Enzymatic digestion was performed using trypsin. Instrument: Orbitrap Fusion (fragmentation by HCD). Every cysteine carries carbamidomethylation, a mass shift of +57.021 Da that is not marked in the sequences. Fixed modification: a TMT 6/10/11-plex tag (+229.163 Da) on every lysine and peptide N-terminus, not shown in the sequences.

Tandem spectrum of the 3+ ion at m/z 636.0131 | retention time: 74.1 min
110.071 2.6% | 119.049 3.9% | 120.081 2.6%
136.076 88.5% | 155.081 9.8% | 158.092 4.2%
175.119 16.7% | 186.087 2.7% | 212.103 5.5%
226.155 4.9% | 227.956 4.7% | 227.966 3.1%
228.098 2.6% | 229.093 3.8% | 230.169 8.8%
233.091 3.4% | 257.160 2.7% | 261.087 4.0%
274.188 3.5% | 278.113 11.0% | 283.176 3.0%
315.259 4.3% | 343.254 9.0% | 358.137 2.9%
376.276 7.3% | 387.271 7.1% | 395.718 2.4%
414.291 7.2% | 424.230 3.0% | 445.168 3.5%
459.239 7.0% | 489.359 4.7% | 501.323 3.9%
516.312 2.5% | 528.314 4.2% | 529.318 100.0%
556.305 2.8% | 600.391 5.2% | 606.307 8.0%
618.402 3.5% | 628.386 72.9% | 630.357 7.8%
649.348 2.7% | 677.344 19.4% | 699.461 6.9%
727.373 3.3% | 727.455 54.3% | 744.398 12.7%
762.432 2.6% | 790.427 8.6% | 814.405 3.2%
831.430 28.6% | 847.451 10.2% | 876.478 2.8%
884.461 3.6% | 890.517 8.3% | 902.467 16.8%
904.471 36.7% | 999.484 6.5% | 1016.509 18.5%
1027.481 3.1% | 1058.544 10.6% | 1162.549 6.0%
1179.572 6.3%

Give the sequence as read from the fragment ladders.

Since the precursor at m/z 636.0131 has charge 3+, its neutral mass is 1905.017 Da.

Series: y; read from: C-terminus; start: water plus a proton (19.018):
y1 175.119: +156.101 = R
y2 274.188: +99.069 = V
y3 387.271: +113.083 = L/I
y4 516.312: +129.041 = E
y5 630.357: +114.045 = N
y6 744.398: +114.041 = N
y7 831.430: +87.032 = S
y8 902.467: +71.037 = A
y9 1016.509: +114.042 = N
y10 1179.572: +163.063 = Y
Subtracting the last y ion from MH+: 726.45 = a gap, not read here

b series | from N-terminus | start H+ (1.007):
b1 343.254: +342.247 = L/I with the terminal +229.16
b2 414.291: +71.037 = A
b3 529.318: +115.027 = D
b4 628.386: +99.068 = V
b5 727.455: +99.069 = V
b6 890.517: +163.062 = Y

The peptide in the match is IADVVYNASNNELVR, at 1905.016 Da by calculation. Caveat: nothing in these steps tells L from I.

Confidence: 0.99
What each peak is: 529.318 b3; 136.076 Y immonium; 628.386 b4; 727.455 b5; 831.430 y7; 1016.509 y9; 902.467 y8; 175.119 y1; 744.398 y6; 278.113 int. YN; 343.254 b1; 230.169 whole tag; 890.517 b6; 630.357 y5; 414.291 b2; 387.271 y3; 699.461 a5; 999.484 y9-NH3; 1179.572 y10; 1162.549 y10-NH3; 600.391 a4; 315.259 a1; 158.092 y1-NH3; 501.323 a3; 229.093 int. NN; 884.461 y8-H2O; 274.188 y2; 445.168 int. SNNE; 727.373 y6-NH3; 814.405 y7-NH3; 358.137 int. NNE; 186.087 int. NA; 257.160 y2-NH3; 516.312 y4